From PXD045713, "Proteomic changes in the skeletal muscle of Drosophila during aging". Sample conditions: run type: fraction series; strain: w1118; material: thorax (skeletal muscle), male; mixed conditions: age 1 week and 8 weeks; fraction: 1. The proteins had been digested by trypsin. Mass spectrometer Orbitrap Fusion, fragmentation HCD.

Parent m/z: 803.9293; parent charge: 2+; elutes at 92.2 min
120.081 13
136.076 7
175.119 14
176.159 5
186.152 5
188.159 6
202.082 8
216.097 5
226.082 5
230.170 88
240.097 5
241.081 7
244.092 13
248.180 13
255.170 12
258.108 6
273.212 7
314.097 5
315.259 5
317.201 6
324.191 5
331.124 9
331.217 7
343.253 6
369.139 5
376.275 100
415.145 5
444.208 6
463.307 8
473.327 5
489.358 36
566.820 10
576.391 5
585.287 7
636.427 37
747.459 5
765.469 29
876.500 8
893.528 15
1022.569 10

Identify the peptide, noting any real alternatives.
[Acetyl]-VLSNEEQEFIK[TMT6plex]
Confidence in the match: confident, 99%

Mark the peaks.
120.081 immonium F, 202.082 internal-SN, 216.097 internal-NE-CO, 226.082 internal-NE-H2O, 230.170 intact tag, 240.097 internal-EQ-H2O, 244.092 internal-NE, 255.170 b2, 258.108 internal-EQ, 324.191 b3-H2O, 331.124 internal-SNE, 376.275 y1, 444.208 internal-LSNE, 489.358 y2, 585.287 b5, 636.427 y3, 747.459 y4-H2O, 765.469 y4, 876.500 y5-NH3, 893.528 y5, 1022.569 y6

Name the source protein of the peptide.
NADH dehydrogenase [ubiquinone] 1 beta subcomplex subunit 4 (ND-B15, Q6IDF5), residues 2 to 12.

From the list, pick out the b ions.
b2 and b5.

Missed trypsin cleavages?
It has none.

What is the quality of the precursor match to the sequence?
Compared with the calculated m/z (803.9299), the error amounts to -0.8 ppm.